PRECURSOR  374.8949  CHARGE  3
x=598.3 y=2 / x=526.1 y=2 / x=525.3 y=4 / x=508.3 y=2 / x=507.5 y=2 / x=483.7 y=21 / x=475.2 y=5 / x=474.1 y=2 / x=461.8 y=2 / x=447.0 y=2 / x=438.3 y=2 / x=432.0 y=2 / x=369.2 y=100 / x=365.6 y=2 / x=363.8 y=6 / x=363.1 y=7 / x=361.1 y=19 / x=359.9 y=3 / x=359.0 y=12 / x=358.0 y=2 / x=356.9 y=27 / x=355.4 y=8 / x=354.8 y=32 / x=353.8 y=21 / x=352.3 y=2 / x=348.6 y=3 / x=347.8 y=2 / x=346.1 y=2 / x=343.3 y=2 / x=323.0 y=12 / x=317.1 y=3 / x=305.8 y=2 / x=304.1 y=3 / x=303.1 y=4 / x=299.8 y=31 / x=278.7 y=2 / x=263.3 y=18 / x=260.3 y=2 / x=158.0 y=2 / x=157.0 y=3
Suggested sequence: (tmt)-RPDRPPR - 0.90
PTMs: a TMT 6/10/11-plex tag on the N-terminus; Formula: C45[13C]4H84N17[15N]O12; Backbone bonds with an ion: 1 of 6; Neutral mass: 1121.663 Da; Order taken from the database: R1-D3, R4-R7
Peak assignments:
263.3  y4++
299.8  b3++
525.3  y4
526.1  y4 isotope
598.3  b3

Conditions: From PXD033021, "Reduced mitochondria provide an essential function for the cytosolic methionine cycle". The origin of the sample is Paratrimastix pyriformis. Sample details: material: cells; tmt channels: differential centrifugation subcellular fractions (LOPIT). The peptides result from digestion with trypsin. Spectra were acquired by CID fragmentation; the instrument was Orbitrap Fusion. Low-resolution MS/MS; allow 0.5 m/z on fragment masses.